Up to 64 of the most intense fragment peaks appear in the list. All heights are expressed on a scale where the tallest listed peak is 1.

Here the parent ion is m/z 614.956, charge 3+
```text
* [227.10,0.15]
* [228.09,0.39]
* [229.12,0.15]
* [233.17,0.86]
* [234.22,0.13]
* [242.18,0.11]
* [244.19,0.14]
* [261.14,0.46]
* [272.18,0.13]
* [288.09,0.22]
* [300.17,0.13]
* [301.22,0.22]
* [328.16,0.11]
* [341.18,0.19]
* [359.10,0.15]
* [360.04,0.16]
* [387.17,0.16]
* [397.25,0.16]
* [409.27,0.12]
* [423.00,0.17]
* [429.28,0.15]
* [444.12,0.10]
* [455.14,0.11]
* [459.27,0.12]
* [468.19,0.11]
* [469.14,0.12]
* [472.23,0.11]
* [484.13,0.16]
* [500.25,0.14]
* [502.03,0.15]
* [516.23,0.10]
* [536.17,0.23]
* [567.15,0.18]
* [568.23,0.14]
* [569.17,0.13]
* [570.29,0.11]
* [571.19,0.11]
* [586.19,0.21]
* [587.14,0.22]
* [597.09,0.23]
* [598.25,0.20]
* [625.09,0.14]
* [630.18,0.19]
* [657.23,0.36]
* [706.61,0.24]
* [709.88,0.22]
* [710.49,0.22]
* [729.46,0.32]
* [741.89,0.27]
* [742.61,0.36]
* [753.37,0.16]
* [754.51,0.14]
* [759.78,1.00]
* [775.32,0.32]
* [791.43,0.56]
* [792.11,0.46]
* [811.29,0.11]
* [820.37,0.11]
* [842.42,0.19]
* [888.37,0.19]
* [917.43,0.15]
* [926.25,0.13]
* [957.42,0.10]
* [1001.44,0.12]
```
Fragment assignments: {"y(2)": 272.18, "b(3)": 423.00, "y(8)²⁺": 459.27, "b(4)": 536.17, "y(5)": 586.19, "y(6)": 657.23, "b(12)²⁺": 729.46, "b(6)": 811.29, "y(7)": 820.37, "y(8)": 917.43, "b(7)": 926.25}
Candidates:
* M[Oxidation]QM[Oxidation]IFQDPYASLNPR - 90%
Mods: oxidation on M1 and oxidation on M3
Formula: C80H123N21O25S2
Explained intensity: 15%
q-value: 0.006
Protein: Oligopeptide transport ATP-binding protein OppF (oppF, P24137)
Taxon: Bacillus subtilis
Neutral mass: 1841.846 Da

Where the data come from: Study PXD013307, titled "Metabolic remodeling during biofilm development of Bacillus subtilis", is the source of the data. Sampled organism(s): Bacillus subtilis subsp. subtilis NCIB 3610 = ATCC 6051 = DSM 10. Conditions of this sample: strain: NCIB 3610; material: pellicle biofilm cells; time: 32 h. The proteins were cleaved with trypsin. How were the ions fragmented? By HCD. Fragments were measured at unit resolution, so match them within 0.5 m/z.